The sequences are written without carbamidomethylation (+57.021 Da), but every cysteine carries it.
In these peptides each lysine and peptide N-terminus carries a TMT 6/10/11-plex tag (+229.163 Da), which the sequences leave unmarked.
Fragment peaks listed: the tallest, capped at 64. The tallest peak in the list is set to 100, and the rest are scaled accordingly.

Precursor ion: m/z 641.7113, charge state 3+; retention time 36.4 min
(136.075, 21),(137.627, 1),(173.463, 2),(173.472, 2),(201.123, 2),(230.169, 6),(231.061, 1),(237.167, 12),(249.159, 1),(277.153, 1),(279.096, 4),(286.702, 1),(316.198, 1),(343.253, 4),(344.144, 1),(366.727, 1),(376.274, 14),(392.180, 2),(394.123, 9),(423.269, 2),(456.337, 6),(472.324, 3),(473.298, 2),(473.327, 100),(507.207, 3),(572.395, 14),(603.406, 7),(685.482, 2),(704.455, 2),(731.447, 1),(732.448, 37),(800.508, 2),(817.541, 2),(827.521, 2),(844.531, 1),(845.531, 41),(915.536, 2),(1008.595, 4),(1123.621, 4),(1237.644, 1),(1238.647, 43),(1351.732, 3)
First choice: IIFELYN[+0.9840]DIVPK [firm]
Elemental formula: C87[13C]8H149N15[15N]2O24
Theoretical neutral mass: 1922.1170 Da
Bond coverage: 11 of 11
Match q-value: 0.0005
Protein: peptidylprolyl isomerase (CTHT_0046150, G0S9J9)
Residues whose order the peaks leave open: none
Labelled peaks:
(136.075, 21) immonium Y,(137.627, 1) n/a,(173.463, 2) n/a,(173.472, 2) n/a,(201.123, 2) n/a,(230.169, 6) intact tag,(231.061, 1) N[+0.9840]D internal,(237.167, 12) y2++,(249.159, 1) LY-CO internal,(277.153, 1) LY internal,(279.096, 4) YN[+0.9840] internal,(286.702, 1) y3++,(316.198, 1) n/a,(343.253, 4) b1,(344.144, 1) N[+0.9840]DI internal,(366.727, 1) n/a,(376.274, 14) y1,(392.180, 2) LYN[+0.9840] internal,(394.123, 9) YN[+0.9840]D internal,(423.269, 2) n/a,(456.337, 6) b2,(472.324, 3) n/a,(473.298, 2) n/a,(473.327, 100) y2,(507.207, 3) LYN[+0.9840]D internal,(572.395, 14) y3,(603.406, 7) b3,(685.482, 2) y4,(704.455, 2) a4,(731.447, 1) n/a,(732.448, 37) b4,(800.508, 2) y5,(817.541, 2) a5,(827.521, 2) b5-H2O,(844.531, 1) n/a,(845.531, 41) b5,(915.536, 2) y6,(1008.595, 4) b6,(1123.621, 4) b7,(1237.644, 1) n/a,(1238.647, 43) b8,(1351.732, 3) b9

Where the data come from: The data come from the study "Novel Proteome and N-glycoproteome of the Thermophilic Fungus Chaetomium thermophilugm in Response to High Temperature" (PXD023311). organism=Thermochaetoides thermophila. Experimental condition: strain: CGMCC 3.17990; material: mycelium; medium: CCM medium; time: 3 days growth; temperature: 30, 50 and 55 °C mixed in one TMT set; fraction: 6. Digest: trypsin. The peptide ions were fragmented by HCD; the mass spectrometer was Q Exactive Plus.